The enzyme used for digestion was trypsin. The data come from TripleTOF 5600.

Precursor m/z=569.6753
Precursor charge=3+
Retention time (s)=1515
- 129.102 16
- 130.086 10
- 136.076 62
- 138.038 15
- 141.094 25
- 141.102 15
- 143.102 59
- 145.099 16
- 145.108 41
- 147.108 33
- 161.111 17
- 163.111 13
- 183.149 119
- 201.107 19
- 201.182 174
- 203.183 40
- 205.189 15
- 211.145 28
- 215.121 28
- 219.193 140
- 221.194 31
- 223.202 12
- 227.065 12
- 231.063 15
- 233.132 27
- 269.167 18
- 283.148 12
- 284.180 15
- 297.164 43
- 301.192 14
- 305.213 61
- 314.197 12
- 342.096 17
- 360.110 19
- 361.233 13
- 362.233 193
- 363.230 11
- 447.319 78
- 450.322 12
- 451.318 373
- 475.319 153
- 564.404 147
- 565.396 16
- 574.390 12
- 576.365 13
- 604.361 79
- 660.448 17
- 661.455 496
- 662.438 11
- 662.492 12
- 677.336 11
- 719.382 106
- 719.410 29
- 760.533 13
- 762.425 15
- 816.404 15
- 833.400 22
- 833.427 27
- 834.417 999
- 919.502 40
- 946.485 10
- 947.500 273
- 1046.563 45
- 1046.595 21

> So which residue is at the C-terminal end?
K, lysine.

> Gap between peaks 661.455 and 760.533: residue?
Observed 99.078, residue mass 99.068, matched to valine (V).

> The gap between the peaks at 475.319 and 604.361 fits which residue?
The residue matching the gap of 129.042 is glutamate (E), residue mass 129.043.

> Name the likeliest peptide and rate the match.
[iTRAQ8plex]-GIEDDIVPLK[iTRAQ8plex]
Assignment confidence: very strong

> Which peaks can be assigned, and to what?
451.318 is y1+ | 564.404 is y2+ | 661.455 is y3+ | 760.533 is y4+ | 362.233 is b1+ | 475.319 is b2+ | 604.361 is b3+ | 719.382 is b4+ | 834.417 is b5+ | 947.500 is b6+ | 1046.563 is b7+ | 816.404 is b5-H2O+ | 447.319 is a2+ | 576.365 is a3+ | 919.502 is a6+ | 183.149 is int PL-CO | 211.145 is int PL | 231.063 is int DD | 305.213 is cleaved tag

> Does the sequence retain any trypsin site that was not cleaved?
No.

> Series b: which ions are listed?
b1, b2, b3, b4, b5, b6 and b7.

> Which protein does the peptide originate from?
Aspartic proteinase (Ahy_B09g096232, A0A444XJA2), residues 70 to 79; the same sequence is also encoded elsewhere (other genes: 1).